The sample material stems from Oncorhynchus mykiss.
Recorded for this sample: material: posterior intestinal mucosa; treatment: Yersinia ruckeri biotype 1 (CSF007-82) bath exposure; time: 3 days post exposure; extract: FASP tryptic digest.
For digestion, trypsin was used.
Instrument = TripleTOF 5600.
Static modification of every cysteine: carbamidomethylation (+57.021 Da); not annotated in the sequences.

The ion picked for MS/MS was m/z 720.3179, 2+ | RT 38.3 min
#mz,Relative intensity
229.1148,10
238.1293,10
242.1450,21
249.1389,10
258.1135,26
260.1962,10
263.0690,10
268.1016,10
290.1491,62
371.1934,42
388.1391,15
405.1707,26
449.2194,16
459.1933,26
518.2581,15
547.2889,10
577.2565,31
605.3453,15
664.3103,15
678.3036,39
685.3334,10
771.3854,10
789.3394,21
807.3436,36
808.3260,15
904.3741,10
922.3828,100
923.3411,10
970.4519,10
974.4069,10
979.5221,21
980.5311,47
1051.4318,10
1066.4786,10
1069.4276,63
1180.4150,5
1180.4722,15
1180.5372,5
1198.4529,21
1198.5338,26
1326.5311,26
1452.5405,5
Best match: LGAEFDETTADDR
Certainty: 99%
Formula: C59H90N16O26; Calculated mass: 1438.6212 Da; Backbone bonds with an ion: 8 of 12; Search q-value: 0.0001; Precursor neutral mass: 1438.621 Da; Order taken from the database: G2-E4, T9-A10, D12-R13
Peak labels:
290.15 → y2
371.19 → b4
388.14 → y3-17
405.17 → y3
518.26 → b5
577.26 → y5
678.30 → y6
789.34 → y7-18
807.34 → y7
904.37 → y8-18
922.38 → y8
1051.43 → y9-18
1069.43 → y9
1180.47 → y10-18
1326.53 → y12